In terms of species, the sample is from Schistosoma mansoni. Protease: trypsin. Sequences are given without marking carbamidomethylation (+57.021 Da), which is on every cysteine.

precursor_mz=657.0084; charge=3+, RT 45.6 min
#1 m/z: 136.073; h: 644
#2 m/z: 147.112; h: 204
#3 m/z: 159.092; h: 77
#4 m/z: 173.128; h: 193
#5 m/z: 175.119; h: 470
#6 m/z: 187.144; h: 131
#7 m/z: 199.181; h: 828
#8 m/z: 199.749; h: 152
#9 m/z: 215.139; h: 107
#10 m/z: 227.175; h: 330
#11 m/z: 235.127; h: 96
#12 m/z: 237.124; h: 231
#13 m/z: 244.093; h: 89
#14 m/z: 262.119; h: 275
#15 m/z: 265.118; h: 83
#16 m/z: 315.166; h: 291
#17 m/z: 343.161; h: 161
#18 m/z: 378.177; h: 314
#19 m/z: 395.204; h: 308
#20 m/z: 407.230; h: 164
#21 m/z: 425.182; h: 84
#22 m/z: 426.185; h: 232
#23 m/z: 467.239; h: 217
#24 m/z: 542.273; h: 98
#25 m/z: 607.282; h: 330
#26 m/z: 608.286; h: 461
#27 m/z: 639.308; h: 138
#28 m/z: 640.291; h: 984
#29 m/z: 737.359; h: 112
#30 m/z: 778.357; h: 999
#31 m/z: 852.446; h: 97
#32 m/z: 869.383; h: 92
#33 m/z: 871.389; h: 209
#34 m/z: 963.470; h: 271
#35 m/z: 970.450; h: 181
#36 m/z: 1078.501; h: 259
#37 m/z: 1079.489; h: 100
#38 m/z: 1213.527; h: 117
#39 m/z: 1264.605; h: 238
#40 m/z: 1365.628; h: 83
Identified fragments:
147.112 y(1) +K
407.230 y(3) +PY
778.357 y(6) +PCN
963.470 y(8) +GK
1078.501 y(9) +D
1264.605 y(11) +SV
227.175 b(2) +LI
199.181 a(2)
136.073 Y immonium
Candidate: LILTYTSVDGKPCNPYK - 0.99
Formula: C89H141N21O27S
Mass error: +0.4 ppm
Matched intensity: 38%
Bond coverage: 7 of 16
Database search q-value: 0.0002
Precursor neutral mass: 1968.003 Da
Order not shown by the fragments: L3-T6, S7-V8, G10-K11, P12-N14, P15-Y16
Apparently also in the isolation window: VGGEVFDPDGYR, charge 2, m/z 655.80; its peaks: y(1) 175.119, b(4) 343.161, y(3) 395.204, y(5) 607.282, y(7) 869.383